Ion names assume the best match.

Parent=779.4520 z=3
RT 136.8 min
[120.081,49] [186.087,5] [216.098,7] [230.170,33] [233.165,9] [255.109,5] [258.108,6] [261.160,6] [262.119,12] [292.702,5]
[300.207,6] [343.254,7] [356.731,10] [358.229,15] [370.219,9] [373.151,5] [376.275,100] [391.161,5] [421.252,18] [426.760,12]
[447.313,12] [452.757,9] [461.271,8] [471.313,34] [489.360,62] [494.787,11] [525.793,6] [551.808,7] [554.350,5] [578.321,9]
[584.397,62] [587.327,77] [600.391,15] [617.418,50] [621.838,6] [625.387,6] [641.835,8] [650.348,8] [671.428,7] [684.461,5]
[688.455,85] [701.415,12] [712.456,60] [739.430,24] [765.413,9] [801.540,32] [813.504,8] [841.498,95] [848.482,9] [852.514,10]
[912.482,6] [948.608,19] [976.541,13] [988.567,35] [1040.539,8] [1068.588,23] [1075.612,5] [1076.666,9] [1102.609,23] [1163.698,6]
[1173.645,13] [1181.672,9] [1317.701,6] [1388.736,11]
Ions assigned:
ion	m/z
y1	376.28
y2	489.36
y3	617.42
y4	688.46
y5	801.54
y6	948.61
y8	1076.67
y9	1163.70
b1	358.23
b2	471.31
b3	584.40
b4	712.46
b5	841.50
b6	988.57
b7	1102.61
b8	1173.65
b10	1317.70
b11	1388.74
y3-17	600.39
y4-17	671.43
a4	684.46
a5	813.50
internal-NA	186.09
internal-ASG	216.10
internal-FL-28	233.17
internal-QE	258.11
internal-FL	261.16
internal-FN	262.12
internal-EFN-18	373.15
internal-EFN	391.16
F immonium	120.08
intact tag	230.17
Interpretation: [+229.1629]-QLLQEFNASGAFLAQLK[+229.1629]
Confidence in the match: very strong, 99%
Chemical formula: C102[13C]8H176N24[15N]2O29
Calculated monoisotopic mass: 2335.3306 Da
Matched intensity: 70%
Bond coverage: 16 of 16
Precursor neutral mass: 2335.334 Da
Stretches of unproven order: none

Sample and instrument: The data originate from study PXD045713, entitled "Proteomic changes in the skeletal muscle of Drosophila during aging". Taxon: Drosophila melanogaster. Conditions of this sample: run type: fraction series; strain: w1118; material: thorax (skeletal muscle), male; mixed conditions: age 1 week and 8 weeks; fraction: 15. For digestion, trypsin was used. Spectra were recorded on Orbitrap Fusion using HCD fragmentation.